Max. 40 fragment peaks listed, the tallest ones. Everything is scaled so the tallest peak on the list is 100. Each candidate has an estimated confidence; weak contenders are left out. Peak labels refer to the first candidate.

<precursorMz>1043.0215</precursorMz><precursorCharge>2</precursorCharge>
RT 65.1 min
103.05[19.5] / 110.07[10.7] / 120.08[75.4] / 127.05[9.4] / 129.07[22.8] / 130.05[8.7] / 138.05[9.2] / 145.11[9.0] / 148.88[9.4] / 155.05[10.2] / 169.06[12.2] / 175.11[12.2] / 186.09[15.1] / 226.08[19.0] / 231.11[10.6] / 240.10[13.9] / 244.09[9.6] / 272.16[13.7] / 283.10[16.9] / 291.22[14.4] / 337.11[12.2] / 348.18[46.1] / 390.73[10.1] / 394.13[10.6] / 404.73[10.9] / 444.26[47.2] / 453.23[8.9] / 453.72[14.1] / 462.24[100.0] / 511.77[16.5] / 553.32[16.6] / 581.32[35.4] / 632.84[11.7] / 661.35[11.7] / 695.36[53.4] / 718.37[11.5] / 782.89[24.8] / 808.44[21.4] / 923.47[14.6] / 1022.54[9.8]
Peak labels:
b3	444.26
b4	581.32
b5	695.36
b6	808.44
b7	923.47
b8	1022.54
b8(2+)	511.77
b10(2+)	632.84
b11(2+)	661.35
b12(2+)	718.37
b13(2+)	782.89
a4	553.32
int NE-18	226.08
int NE	244.09
H immonium	110.07
F immonium	120.08
whole tag	145.11
Assignment: [+144.1021]-LGEHNIDVLEGNEQFIN
ID confidence: firm, 99%
Next best: n/a
Molecular formula: C88[13C]3H141N24[15N]O31 | Monoisotopic mass: 2084.0296 Da | Share of listed intensity explained: 49% | Source protein: Trypsin (P00761) | Residues: 58-74 | Taxon: Sus scrofa | Peptide ends: one end was not made by the enzyme

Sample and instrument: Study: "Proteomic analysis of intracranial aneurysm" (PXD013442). Organism(s): Homo sapiens. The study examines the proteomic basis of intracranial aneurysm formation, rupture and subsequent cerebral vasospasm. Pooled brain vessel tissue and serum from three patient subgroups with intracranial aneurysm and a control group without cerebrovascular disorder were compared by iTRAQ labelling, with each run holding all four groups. Conditions of this sample: material: brain vessel tissue; groups in itraq mix: control and three intracranial aneurysm subgroups (pooled). The proteins were cleaved with trypsin. Instrument and fragmentation method: LTQ Orbitrap, HCD.